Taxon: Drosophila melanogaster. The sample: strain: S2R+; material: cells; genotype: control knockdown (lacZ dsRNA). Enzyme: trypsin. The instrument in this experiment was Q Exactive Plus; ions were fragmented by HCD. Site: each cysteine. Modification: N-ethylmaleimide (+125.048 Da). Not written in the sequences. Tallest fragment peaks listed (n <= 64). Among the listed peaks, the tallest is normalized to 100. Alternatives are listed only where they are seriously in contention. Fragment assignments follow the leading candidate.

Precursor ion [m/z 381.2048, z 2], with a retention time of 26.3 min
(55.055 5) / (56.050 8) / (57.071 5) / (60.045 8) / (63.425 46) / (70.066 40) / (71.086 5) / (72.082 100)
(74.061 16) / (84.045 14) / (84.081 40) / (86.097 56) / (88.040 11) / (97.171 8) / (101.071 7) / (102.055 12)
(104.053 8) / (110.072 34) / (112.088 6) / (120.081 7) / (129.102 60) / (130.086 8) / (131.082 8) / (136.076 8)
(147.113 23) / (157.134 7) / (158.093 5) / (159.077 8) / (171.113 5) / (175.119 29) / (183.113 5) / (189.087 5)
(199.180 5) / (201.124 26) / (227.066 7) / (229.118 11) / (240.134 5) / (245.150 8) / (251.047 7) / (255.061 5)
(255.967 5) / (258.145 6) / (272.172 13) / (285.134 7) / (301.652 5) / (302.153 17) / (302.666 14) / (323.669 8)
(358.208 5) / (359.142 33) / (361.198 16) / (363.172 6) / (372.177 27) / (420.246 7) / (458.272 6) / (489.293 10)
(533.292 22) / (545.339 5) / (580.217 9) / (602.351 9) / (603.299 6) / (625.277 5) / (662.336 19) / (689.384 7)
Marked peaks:
147.113 → y1
533.292 → y5
662.336 → y6
229.118 → b2
129.102 → y1-H2O
130.086 → y1-NH3
258.145 → y5-H2O^2+
201.124 → a2
60.045 → S immonium
72.082 → V immonium
84.045 → E-H2O immonium
84.081 → K-NH3 immonium
86.097 → L/I immonium
88.040 → D immonium
102.055 → E immonium
Best match: VEDLSAK
Posterior probability: 90%
Modifications: none
Explained intensity: 44%
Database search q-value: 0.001
Residues the ladder does not order: D3-A6